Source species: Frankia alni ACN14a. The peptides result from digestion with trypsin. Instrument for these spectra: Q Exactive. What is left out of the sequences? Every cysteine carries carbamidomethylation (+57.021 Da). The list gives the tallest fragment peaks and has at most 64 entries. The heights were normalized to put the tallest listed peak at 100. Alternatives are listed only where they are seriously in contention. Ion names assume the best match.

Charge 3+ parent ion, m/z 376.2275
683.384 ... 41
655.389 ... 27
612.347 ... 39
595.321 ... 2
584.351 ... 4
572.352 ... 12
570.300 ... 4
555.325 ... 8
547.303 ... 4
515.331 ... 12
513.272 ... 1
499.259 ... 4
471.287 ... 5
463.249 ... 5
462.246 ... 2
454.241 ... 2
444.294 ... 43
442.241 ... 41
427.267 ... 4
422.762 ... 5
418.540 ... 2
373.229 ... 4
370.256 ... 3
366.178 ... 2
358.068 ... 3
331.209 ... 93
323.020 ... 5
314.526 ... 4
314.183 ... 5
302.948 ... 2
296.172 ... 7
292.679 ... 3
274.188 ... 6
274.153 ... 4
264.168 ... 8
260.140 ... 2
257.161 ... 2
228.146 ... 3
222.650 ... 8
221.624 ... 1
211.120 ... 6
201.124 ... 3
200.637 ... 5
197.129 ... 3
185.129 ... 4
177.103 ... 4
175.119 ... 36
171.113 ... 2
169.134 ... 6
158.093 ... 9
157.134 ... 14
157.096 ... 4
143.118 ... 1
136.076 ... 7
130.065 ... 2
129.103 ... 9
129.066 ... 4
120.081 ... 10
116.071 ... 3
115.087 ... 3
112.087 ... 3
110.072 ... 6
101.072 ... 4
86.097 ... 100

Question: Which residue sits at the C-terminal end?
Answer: Arginine (R)

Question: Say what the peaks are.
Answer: 175.119 is y1 | 274.188 is y2 | 331.209 is y3 | 444.294 is y4 | 222.650 is y4^2 | 515.331 is y5 | 572.352 is y6 | 228.146 is b2 | 442.241 is b4 | 221.624 is b4^2 | 555.325 is b5 | 612.347 is b6 | 683.384 is b7 | 158.093 is y1-NH3 | 257.161 is y2-NH3 | 314.183 is y3-NH3 | 427.267 is y4-NH3 | 211.120 is b2-NH3 | 595.321 is b6-NH3 | 584.351 is a6 | 655.389 is a7 | 101.072 is GA-CO internal | 129.066 is GA internal | 129.103 is GV-CO internal | 143.118 is LG-CO internal | 157.096 is GV internal | 157.134 is AL-CO internal | 171.113 is LG internal | 185.129 is AL internal | 86.097 is L/I immonium | 112.087 is R-NH3 immonium

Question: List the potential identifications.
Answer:
1. ARVDLGALGVR [0.99]

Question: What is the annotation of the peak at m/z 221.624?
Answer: The annotation at m/z 221.624 is b4^2, which stands for the first 4 residues (ARVD), charge 2+.